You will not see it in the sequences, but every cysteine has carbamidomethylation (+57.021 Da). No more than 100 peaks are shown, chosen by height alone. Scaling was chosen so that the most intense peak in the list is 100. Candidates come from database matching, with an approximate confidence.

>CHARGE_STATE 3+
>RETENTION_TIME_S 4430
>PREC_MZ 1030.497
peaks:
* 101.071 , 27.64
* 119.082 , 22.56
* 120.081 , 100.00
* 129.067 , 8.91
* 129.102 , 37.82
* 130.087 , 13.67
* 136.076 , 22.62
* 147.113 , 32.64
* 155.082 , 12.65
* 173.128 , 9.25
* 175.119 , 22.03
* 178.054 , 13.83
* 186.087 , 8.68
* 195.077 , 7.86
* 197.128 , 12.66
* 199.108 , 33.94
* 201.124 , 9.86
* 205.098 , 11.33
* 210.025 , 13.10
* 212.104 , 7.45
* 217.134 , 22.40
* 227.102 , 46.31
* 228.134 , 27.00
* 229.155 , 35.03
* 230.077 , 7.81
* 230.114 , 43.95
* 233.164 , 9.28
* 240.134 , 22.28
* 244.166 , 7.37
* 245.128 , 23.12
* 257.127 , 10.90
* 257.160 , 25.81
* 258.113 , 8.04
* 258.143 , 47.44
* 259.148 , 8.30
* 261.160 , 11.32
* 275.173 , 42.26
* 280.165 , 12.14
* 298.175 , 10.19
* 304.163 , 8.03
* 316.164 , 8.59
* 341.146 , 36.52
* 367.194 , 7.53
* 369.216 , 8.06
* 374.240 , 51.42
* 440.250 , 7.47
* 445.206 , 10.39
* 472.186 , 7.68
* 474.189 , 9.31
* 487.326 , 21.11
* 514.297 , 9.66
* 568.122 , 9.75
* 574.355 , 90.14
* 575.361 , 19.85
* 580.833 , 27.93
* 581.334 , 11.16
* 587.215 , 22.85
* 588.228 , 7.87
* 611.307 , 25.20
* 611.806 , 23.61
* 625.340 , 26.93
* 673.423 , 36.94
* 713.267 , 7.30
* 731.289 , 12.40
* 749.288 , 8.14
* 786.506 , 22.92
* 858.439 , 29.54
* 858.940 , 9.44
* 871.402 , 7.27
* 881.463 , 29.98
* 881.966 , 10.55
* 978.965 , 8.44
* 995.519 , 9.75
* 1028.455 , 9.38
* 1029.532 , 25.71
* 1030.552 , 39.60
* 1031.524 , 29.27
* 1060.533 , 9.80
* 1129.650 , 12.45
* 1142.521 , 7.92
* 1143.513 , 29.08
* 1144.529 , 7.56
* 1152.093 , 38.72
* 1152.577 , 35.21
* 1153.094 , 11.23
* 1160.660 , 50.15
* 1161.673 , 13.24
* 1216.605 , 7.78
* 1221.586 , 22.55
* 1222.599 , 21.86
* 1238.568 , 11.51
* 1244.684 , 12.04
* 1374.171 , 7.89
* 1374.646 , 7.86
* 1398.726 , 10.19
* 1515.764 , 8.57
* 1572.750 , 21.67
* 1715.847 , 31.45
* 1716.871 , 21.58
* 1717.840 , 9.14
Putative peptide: TQEDTSSPLSAAGQPENMDSQQLVSLVQK picked at isotope +1
Confidence: 0.90
Modifications: none | Chemical formula: C127H210N36O51S | Theoretical neutral mass: 3087.4666 Da | Share of listed intensity explained: 39% | Backbone bonds with an ion: 13 of 28 | Taxon: Homo sapiens | Residues the ladder does not order: T1-Q2, E3-D4, T5-S7, P8-Q14, P15-M18, S20-Q22
Assignments:
- imm Q, 101.071
- y1-H2O+, 129.102
- y1-NH3+, 130.087
- y1+, 147.113
- b2-H2O+, 212.104
- b2+, 230.114
- y4++, 244.166
- internal-AGQ, 257.127
- y2-H2O+, 257.160
- y2-NH3+, 258.143
- y2-NH3+ iso1, 259.148
- y2+, 275.173
- internal-SPL-H2O, 280.165
- internal-SPL, 298.175
- b3-H2O+, 341.146
- internal-PLSA, 369.216
- y3+, 374.240
- internal-PLSAA, 440.250
- internal-PENM, 472.186
- b4+, 474.189
- y4+, 487.326
- y5+, 574.355
- y5+ iso1, 575.361
- internal-PENMD, 587.215
- y6+, 673.423
- b7-H2O+, 731.289
- b7+, 749.288
- y7+, 786.506
- y15++, 858.439
- y15++ iso1, 858.940
- b10-H2O+, 1028.455
- y10+, 1129.650
- y11+, 1244.684
- y15+, 1715.847

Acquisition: The material is from Homo sapiens. Sample conditions: material: colon tissue; method: LC-MS/MS, Q Exactive HF. Digest: trypsin. Fragmentation mode: HCD.